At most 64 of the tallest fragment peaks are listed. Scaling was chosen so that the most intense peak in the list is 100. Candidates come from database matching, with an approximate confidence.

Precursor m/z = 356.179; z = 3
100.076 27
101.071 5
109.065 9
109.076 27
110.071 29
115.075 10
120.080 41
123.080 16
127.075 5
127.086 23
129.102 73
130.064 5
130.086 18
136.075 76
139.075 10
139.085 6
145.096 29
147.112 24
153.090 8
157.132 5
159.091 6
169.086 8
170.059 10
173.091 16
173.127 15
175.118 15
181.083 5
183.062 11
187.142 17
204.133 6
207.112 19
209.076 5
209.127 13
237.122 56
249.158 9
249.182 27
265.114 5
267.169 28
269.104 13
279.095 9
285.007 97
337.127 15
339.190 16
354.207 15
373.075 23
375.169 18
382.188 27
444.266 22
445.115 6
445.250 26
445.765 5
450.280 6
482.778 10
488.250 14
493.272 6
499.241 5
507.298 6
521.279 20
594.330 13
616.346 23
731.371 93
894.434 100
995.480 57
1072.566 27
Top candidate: no reliable match
Precursor neutral mass: 1065.515 Da

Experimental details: Species listed for the study: Homo sapiens and Mus musculus. The study asks how polyglutamine-expanded huntingtin disrupts translation, leading to ribosome pausing, collisions and eIF5A depletion in Huntington's disease models. Proteomics was done on isolated polysomes, including RNase-digested polysomes, and on detergent-resistant aggregate fractions from HD mouse brain and cultured cells. The sample: method: HCD, Orbitrap MS/MS peak list (MaxQuant). For digestion, trypsin was used. Where isotope peaks gave a fragment's charge, it was converted to its singly charged m/z.